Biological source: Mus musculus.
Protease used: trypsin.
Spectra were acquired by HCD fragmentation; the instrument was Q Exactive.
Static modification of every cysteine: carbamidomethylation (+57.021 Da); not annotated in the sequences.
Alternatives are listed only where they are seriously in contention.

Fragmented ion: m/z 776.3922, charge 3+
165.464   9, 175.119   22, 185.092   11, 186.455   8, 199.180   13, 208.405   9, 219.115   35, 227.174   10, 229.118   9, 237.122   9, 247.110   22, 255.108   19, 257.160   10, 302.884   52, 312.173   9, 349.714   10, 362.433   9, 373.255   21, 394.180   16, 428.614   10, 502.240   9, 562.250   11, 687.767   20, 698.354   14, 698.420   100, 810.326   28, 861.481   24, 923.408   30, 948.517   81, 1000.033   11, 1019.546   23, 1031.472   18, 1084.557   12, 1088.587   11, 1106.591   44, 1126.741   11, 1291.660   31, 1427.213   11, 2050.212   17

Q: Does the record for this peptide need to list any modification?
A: Yes: oxidation on M1.

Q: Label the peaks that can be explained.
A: {"y1 +R": 175.119, "y3 +VV": 373.255, "y6 +PLD": 698.420, "y6++": 349.714, "y7 +Y": 861.481, "y8 +S": 948.517, "y9 +A": 1019.546, "y10 +S": 1106.591, "y12 +GQ": 1291.660, "b2 +M[+15.9949]V": 247.110, "b3 +F": 394.180, "b8": 810.326, "b9 +L": 923.408, "y2-NH3": 257.160, "a2": 219.115, "int(LI-CO)": 199.180, "int(LI)": 227.174, "int(LD)": 229.118}

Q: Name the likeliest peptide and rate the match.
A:
1. M[+15.9949]VFGACAGLIGQSASYPLDVVR (firm, 99%)